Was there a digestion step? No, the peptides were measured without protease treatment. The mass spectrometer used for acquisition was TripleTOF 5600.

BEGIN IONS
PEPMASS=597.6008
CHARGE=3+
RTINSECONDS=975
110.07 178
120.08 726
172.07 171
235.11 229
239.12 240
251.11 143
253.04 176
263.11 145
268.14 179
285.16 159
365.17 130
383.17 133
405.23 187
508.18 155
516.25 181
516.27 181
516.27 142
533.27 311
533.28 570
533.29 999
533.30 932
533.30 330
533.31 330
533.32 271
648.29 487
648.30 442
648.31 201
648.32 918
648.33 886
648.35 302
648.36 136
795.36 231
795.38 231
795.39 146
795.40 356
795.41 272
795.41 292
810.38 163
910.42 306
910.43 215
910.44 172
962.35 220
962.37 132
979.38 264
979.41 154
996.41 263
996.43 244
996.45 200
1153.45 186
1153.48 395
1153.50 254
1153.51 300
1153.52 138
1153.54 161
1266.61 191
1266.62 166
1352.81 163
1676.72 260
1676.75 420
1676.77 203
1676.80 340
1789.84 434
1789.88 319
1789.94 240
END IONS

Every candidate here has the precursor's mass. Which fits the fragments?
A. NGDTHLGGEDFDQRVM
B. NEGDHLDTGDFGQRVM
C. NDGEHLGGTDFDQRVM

A, peptide NGDTHLGGEDFDQRVM.

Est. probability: 99%
Labelled peaks: y4+ at 533.29, y5+ at 648.32, imm F at 120.08, y7+ at 910.42, b10-NH3+ at 979.38, b10+ at 996.41, y15+ at 1676.72, y10+ at 1153.50, y11+ at 1266.61, y3+ at 405.23, y4-NH3+ at 516.27, imm H at 110.07, b2+ at 172.07, y14++ at 810.38, b5-NH3+ at 508.18, y6+ at 795.39, b5++ at 263.11